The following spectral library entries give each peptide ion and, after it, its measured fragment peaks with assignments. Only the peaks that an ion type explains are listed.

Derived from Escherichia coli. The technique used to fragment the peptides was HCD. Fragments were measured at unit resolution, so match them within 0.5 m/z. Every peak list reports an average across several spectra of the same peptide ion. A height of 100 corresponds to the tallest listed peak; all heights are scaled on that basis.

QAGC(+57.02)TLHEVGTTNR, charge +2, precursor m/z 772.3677
257.18	7 "b3"
289.18	7 "y2"
372.18	6 "y3-H2O"
390.29	10 "y3"
399.19	6 "b4-H2O"
457.30	26 "y8++"
491.29	8 "y4"
500.21	5 "b5-H2O"
501.26	6 "b5-NH3"
548.41	57 "y5"
549.39	8 "y5 isotope"
613.32	6 "b6-H2O"
644.45	10 "y11++"
647.46	54 "y6"
648.44	11 "y6 isotope"
673.04	40 "y12++"
708.56	30 "y13++"
750.48	6 "b7-H2O"
751.41	16 "b7-NH3"
758.37	7 "y7-H2O"
763.37	73 "prec-H2O++"
768.38	7 "b7"
776.42	73 "y7"
777.41	19 "y7 isotope"
879.42	7 "b8-H2O"
880.40	19 "b8-NH3"
881.46	8 "b8-NH3 isotope"
896.45	8 "y8-NH3"
897.47	10 "b8"
913.52	100 "y8"
914.50	37 "y8 isotope"
979.45	16 "b9-NH3"
996.47	5 "b9"
1026.52	32 "y9"
1027.55	14 "y9 isotope"
1036.55	5 "b10-NH3"
1127.61	27 "y10"
1128.64	13 "y10 isotope"
1287.61	7 "y11"
1344.69	30 "y12"
1345.65	19 "y12 isotope"
Assignment confidence: 99%

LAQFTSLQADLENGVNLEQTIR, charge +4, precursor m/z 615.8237
288.21	12 "y2"
313.13	18 "b3"
389.23	15 "y3"
499.25	11 "y4-H2O"
500.31	15 "y4-NH3"
517.34	56 "y4"
518.36	19 "y4 isotope"
630.35	22 "b6-H2O"
646.35	67 "y5"
647.43	17 "y5 isotope"
759.47	41 "y6"
760.39	11 "y6 isotope"
856.49	19 "y7-NH3"
873.48	100 "y7"
874.58	48 "y7 isotope"
1029.57	32 "y9"
1030.59	12 "y9 isotope"
1075.61	13 "b10"
1143.56	18 "y10 or b21++"
Assignment confidence: 99%

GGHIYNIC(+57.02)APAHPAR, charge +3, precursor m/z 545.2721
224.09	3 "a3"
234.16	8 "b3-H2O"
240.71	17 "y4++ or y7+++"
252.20	36 "b3"
324.82	25 "y6++"
326.18	5 "y3-NH3"
337.23	8 "a4"
343.25	32 "y3"
360.38	5 "y7++"
365.19	16 "b4"
378.38	8 "b7++"
440.30	8 "y8++"
480.29	15 "y4"
481.29	3 "y4 isotope"
496.91	3 "y9++"
528.30	13 "b5"
551.33	12 "y5"
552.36	4 "y5 isotope"
635.50	11 "y11++"
642.39	25 "b6"
643.33	7 "b6 isotope"
648.39	100 "y6"
649.38	27 "y6 isotope"
719.47	34 "y7"
720.37	9 "y7 isotope"
755.37	23 "b7"
756.39	12 "b7 isotope"
879.39	27 "y8"
880.46	15 "y8 isotope"
915.49	5 "b8"
916.41	3 "b8 isotope"
986.44	6 "b9"
987.35	3 "b9 isotope"
992.47	9 "y9"
Assignment confidence: 99%